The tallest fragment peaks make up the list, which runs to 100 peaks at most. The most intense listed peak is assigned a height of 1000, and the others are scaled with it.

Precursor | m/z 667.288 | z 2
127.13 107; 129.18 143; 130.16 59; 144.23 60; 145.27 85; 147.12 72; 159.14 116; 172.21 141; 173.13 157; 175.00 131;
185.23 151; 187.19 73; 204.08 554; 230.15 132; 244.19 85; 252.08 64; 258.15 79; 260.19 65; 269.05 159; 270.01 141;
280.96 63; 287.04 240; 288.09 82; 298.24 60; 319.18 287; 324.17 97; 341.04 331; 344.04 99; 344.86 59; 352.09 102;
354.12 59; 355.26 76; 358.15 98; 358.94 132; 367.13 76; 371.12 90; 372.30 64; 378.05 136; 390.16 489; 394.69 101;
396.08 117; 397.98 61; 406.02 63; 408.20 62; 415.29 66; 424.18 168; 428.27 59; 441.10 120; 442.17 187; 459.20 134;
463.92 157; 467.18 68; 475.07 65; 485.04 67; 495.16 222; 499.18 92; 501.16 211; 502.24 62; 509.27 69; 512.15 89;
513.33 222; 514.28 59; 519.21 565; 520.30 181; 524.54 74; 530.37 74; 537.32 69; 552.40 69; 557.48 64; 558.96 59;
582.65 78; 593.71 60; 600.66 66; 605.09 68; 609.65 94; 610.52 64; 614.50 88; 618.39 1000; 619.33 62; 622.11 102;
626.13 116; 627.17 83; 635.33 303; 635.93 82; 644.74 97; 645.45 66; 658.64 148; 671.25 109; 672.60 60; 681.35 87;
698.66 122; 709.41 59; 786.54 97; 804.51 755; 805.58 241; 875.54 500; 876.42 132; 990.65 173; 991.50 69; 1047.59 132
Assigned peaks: 129.18 is y1-H2O, 147.12 is y1, 159.14 is imm W, 173.13 is b2, 187.19 is y2-NH3, 204.08 is y2, 269.05 is b3-H2O, 287.04 is b3, 319.18 is y3, 344.04 is b4, 390.16 is y4, 441.10 is b5-H2O, 442.17 is b5-NH3, 459.20 is b5, 512.15 is b6-H2O, 519.21 is y5, 520.30 is y5 13C, 530.37 is b6, 618.39 is y6, 619.33 is y6 13C, 658.64 is parent-H2O^2, 804.51 is y7, 805.58 is y7 13C, 875.54 is y8, 876.42 is y8 13C, 990.65 is y9, 991.50 is y9 13C, 1047.59 is y10
Proposed sequence: GDNGDAWVEADGK, probability 99%
Elemental formula: C55H80N16O23; Cleavages seen: 11 of 12; Order not fixed by the main ion series: G1-D2

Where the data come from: The sample was prepared from Methylorubrum extorquens PA1. Digestion of the proteins employed trypsin. The peptide ions were fragmented by HCD; the mass spectrometer was Orbitrap Fusion. MS2 resolution: low (0.5 m/z tolerance).